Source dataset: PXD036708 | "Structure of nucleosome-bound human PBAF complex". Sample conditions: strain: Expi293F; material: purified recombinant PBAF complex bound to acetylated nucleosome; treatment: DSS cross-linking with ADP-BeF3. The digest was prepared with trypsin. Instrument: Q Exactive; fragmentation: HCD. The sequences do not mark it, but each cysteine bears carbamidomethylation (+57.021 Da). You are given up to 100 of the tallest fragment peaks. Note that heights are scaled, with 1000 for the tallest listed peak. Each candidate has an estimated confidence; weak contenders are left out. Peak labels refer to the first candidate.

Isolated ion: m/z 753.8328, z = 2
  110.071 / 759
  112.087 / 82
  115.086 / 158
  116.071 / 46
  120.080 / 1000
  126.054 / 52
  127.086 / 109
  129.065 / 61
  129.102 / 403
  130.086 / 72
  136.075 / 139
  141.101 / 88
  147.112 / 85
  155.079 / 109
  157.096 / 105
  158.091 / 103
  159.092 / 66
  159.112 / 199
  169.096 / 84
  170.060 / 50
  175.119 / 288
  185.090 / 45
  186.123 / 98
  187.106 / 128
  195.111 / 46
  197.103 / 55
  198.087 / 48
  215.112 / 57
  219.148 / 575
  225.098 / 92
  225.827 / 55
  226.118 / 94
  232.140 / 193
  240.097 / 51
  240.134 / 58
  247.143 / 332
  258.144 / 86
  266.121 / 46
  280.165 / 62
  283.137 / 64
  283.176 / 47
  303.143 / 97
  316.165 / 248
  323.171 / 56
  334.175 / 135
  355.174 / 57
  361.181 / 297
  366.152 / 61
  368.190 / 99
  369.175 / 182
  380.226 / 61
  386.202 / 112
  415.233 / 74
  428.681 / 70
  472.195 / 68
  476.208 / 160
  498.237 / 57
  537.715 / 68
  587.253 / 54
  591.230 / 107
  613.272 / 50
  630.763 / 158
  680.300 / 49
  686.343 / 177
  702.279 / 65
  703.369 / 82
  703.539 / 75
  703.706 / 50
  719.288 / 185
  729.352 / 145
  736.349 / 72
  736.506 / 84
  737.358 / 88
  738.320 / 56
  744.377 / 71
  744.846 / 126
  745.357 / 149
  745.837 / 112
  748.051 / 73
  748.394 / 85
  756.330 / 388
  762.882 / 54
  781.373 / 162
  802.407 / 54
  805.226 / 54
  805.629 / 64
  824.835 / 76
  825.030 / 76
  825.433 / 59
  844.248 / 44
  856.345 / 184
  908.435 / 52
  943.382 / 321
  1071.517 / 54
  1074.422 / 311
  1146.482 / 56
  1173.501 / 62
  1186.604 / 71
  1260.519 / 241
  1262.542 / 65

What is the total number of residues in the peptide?
The peptide is 13 residues long.

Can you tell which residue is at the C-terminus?
Arginine, i.e. R.

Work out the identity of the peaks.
[(175.119, "y1+ +R"), (232.140, "y2+ +G"), (361.181, "y3+ +E"), (476.208, "y4+ +D"), (591.230, "y5+ +D"), (719.288, "y6+ +Q"), (856.345, "y7+ +H"), (428.681, "y7++"), (943.382, "y8+ +S"), (472.195, "y8++"), (1074.422, "y9+ +M"), (537.715, "y9++"), (1173.501, "y10+ +V"), (587.253, "y10++"), (1260.519, "y11+ +S"), (630.763, "y11++"), (680.300, "y12++ +V"), (247.143, "b2+ +FV"), (334.175, "b3+ +S"), (1146.482, "b10+"), (158.091, "y1-NH3+"), (215.112, "y2-NH3+"), (316.165, "b3-H2O+"), (415.233, "b4-H2O+"), (219.148, "a2+"), (159.112, "int VS-CO"), (169.096, "int VS-H2O"), (187.106, "int VS"), (197.103, "int SH-CO"), (225.098, "int SH"), (110.071, "imm. H"), (112.087, "imm. R-NH3"), (120.080, "imm. F")]

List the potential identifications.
{"FVSVMSHQDDEGR": 0.99}

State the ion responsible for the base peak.
m/z 120.080 = imm. F; the immonium ion of phenylalanine.

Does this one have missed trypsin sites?
Zero missed sites.